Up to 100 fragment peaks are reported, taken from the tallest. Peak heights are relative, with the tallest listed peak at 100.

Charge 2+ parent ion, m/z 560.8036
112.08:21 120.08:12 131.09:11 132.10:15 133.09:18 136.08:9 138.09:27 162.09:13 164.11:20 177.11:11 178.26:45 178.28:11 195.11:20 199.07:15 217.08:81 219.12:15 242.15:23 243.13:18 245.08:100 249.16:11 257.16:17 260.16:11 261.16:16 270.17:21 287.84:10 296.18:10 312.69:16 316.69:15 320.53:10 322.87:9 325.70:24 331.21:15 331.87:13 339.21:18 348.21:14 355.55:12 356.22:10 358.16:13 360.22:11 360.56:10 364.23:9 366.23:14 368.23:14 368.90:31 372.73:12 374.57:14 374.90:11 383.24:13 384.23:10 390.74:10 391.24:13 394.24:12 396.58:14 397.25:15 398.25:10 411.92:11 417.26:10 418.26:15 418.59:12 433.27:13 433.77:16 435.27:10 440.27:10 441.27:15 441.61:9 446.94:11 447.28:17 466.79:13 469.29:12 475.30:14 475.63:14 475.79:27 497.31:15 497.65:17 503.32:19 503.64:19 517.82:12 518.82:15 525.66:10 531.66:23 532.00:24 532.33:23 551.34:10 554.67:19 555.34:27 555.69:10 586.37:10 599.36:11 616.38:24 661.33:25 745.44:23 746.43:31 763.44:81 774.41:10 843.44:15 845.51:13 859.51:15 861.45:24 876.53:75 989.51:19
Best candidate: DELFRLSQL
Match confidence: 99%
Modified residues: none
Chemical formula: C50H81N13O16
Calculated monoisotopic mass: 1119.5924 Da
Matched intensity: 34%
From protein: TGF-beta-activated kinase 1 and MAP3K7-binding protein 1 (TAB1, Q15750)
Protein positions: 213-221
Organism: Homo sapiens
Residues the ladder does not order: D1-E2
Fragment assignments:
120.08 immonium F
132.10 y_1
217.08 a_2
242.15 y_2-H2O
243.13 y_2-NH3
245.08 b_2
260.16 y_2
358.16 b_3
599.36 y_5-NH3
616.38 y_5
661.33 b_5
745.44 y_6-H2O
746.43 y_6-NH3
763.44 y_6
774.41 b_6
843.44 b_7-H2O
859.51 y_7-NH3
861.45 b_7
876.53 y_7
989.51 b_8

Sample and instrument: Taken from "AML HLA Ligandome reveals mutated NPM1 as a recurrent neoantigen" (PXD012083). Sample organism: Homo sapiens. Conditions of this sample: clinical group: acute myeloid leukemia; extract: HLA-bound peptides (immunoprecipitation). The peptides were not produced by a protease digestion step. For these spectra the fragmentation method was HCD.